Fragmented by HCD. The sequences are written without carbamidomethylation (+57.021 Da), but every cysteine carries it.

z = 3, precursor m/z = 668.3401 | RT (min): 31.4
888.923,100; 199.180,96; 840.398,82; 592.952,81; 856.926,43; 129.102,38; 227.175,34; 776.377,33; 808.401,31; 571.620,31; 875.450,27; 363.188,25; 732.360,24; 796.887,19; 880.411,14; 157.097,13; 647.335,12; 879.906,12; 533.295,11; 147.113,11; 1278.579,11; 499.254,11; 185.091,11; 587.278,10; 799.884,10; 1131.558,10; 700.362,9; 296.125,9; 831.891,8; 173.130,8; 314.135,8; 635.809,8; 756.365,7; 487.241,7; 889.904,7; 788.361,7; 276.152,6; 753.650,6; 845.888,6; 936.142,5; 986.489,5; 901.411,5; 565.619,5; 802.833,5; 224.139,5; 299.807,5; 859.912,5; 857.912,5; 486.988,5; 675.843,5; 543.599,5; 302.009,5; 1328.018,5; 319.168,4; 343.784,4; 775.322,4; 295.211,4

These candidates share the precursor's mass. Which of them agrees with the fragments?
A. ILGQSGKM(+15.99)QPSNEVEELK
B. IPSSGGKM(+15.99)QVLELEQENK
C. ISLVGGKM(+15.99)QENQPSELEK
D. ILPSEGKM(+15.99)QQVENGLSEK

Pick D, ILPSEGKM(+15.99)QQVENGLSEK. Matched b and y ions stand at 3 for A, 2 for B, 2 for C and 14 for D.

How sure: 99%
Fragment annotation:
y1-H2O: 129.102
y1: 147.113
PS-CO internal: 157.097
PS internal: 185.091
a2: 199.180
b2: 227.175
y2: 276.152
PSE-H2O internal: 296.125
PSE internal: 314.135
y3: 363.188
PSEGK internal: 499.254
y5: 533.295
y16 3+: 592.952
y6: 647.335
y13-CH4SO 2+: 700.362
y13 2+: 732.360
y7: 776.377
y14-NH3 2+: 788.361
y14 2+: 796.887
y15-CH4SO 2+: 808.401
y15-NH3 2+: 831.891
y15 2+: 840.398
y16-CH4SO 2+: 856.926
y8: 875.450
y16-H2O 2+: 879.906
y16-NH3 2+: 880.411
y16 2+: 888.923
y9-NH3: 986.489
y10: 1131.558
y11: 1278.579